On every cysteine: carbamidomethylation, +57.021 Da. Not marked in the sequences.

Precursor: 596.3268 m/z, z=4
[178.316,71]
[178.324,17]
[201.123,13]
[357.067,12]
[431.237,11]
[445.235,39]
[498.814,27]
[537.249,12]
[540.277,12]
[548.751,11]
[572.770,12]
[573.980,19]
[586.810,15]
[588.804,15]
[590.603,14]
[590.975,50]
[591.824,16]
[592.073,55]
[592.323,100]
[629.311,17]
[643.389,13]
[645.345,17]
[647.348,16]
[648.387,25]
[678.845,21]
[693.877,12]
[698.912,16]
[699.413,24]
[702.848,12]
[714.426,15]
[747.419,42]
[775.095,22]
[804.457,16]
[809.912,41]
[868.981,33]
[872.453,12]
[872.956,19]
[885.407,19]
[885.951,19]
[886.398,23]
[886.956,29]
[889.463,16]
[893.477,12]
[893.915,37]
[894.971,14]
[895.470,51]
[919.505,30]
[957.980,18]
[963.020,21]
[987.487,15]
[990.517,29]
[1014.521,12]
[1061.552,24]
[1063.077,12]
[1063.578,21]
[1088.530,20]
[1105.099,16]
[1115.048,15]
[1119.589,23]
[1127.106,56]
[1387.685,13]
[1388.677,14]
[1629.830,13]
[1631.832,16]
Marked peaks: 889.463 y8; 445.235 y8++; 647.348 z6; 987.487 z9 +NPE; 1088.530 z10 +T; 1387.685 z13 +DAL; 957.980 z18++; 1014.521 z19++ +L; 1119.589 z21++ +IP; 747.419 b14++; 573.980 b16+++ +PE; 498.814 c9++; 648.387 c12++ +DAL; 698.912 c13++ +T; 804.457 c15++ +NP; 868.981 c16++ +E; 919.505 c17++ +T; 963.020 c18++ +S; 1063.077 c20++ +SI; 1127.106 c21++ +Q; 591.824 precursor-H2O++++; 592.073 precursor-NH3++++; 201.123 int. SI; 592.323 precursor-NH3++++ isotope; 699.413 c13++ isotope; 1063.578 c20++ isotope; 1388.677 z13 isotope
Call: KIPLKANVDDALTNPETSSIQK (99%)
Molecular formula: C103H176N28O36
Calculated monoisotopic mass: 2381.2802 Da
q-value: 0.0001
Order not fixed by the main ion series: I2-P3, K5-D9, D10-L12, S19-I20

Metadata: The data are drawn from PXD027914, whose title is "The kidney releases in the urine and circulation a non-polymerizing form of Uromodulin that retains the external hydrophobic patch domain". Recorded for this sample: organism: Homo sapiens; method: Orbitrap Fusion Lumos, trypsin digest, EThcD. The protease here was trypsin. Peptides were fragmented with EThcD.